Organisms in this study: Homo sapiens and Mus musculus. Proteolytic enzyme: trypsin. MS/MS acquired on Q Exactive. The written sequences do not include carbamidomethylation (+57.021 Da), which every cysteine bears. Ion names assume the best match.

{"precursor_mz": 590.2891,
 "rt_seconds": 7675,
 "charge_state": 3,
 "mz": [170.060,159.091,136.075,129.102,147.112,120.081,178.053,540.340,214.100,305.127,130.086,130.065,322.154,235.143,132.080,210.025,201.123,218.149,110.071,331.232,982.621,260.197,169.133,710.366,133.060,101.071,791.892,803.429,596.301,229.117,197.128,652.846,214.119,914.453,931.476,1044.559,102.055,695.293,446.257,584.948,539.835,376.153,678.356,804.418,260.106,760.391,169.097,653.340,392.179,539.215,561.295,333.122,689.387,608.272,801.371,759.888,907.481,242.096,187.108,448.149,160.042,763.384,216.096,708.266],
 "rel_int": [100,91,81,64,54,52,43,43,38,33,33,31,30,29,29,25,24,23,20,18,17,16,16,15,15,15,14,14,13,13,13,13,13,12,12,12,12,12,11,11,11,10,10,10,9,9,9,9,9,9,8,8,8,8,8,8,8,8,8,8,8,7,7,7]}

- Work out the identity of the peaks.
  147.11 = y1; 218.15 = y2; 331.23 = y3; 446.26 = y4; 561.30 = y5; 689.39 = y6; 803.43 = y7; 931.48 = y8; 1044.56 = y9; 596.30 = y10++; 652.85 = y11++; 710.37 = y12++; 791.89 = y13++; 129.10 = y1-H2O; 130.09 = y1-NH3; 201.12 = y2-NH3; 914.45 = y8-NH3; 678.36 = y12-CH4SO++; 759.89 = y13-CH4SO++; 322.15 = a2; 376.15 = int DLM[Oxidation]; 392.18 = int YDL; 539.22 = int YDLM[Oxidation]; 101.07 = imm. Q; 136.08 = imm. Y; 159.09 = imm. W; 760.39 = y13-CH4SO++ M+1

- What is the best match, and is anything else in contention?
  WYDLM[Oxidation]IQNKDDLAK (almost certain, 99%)

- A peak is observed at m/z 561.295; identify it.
  Identity of m/z 561.295: y5 - the last 5 residues (DDLAK), charge 1+.

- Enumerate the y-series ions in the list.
  y1, y2, y3, y4, y5, y6, y7, y8, y9, y10, y11, y12 and y13.

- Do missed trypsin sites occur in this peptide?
  Total missed: 1 (after K9).

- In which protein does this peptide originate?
  Succinate-semialdehyde dehydrogenase, mitochondrial (Aldh5a1, Q8BWF0, Mus musculus), residues 115 to 128.